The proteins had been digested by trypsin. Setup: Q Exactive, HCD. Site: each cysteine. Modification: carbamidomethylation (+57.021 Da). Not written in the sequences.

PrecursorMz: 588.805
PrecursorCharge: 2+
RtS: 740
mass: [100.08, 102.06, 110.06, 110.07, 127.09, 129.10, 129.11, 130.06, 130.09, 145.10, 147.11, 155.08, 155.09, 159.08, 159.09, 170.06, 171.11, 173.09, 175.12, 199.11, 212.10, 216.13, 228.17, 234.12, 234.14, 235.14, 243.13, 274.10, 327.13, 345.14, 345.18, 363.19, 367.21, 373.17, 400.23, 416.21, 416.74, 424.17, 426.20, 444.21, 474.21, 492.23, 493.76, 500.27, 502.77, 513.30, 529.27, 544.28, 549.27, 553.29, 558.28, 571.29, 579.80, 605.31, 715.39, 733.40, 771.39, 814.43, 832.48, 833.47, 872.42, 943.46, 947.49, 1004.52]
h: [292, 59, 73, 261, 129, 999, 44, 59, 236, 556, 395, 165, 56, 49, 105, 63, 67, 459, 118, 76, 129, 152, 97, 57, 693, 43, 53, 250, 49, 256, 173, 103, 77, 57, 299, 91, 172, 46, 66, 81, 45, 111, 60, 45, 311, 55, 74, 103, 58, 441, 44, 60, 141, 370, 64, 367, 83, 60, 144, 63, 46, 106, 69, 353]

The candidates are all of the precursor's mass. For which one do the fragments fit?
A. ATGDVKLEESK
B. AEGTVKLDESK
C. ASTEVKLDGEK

Option A: ATGDVKLEESK. Matched b and y fragment ions: 17 for A, 6 for B and 3 for C.

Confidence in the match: probable
Fragment matches: 129.10 y1-H2O; 234.14 y2; 145.10 a2; 173.09 b2; 553.29 y10 2+; 147.11 y1; 605.31 y5; 733.40 y6; 1004.52 y9; 502.77 y9 2+; 345.14 b4; 274.10 internal TGD; 130.09 y1-NH3; 345.18 y3-H2O; 416.74 y7 2+; 155.08 b2-H2O; 216.13 y2-H2O; 832.48 y7; 579.80 prec-H2O 2+; 212.10 b3-H2O; 492.23 y4; 943.46 b9; 544.28 y10-H2O 2+; 363.19 y3; 228.17 internal VK; 416.21 a5; 444.21 b5; 367.21 y6 2+; 426.20 b5-H2O; 715.39 y6-H2O; 814.43 b8; 493.76 y9-H2O 2+; 102.06 E immonium; 373.17 internal TGDV; 243.13 internal LE; 159.08 internal TG; 327.13 b4-H2O; 235.14 y2 iso1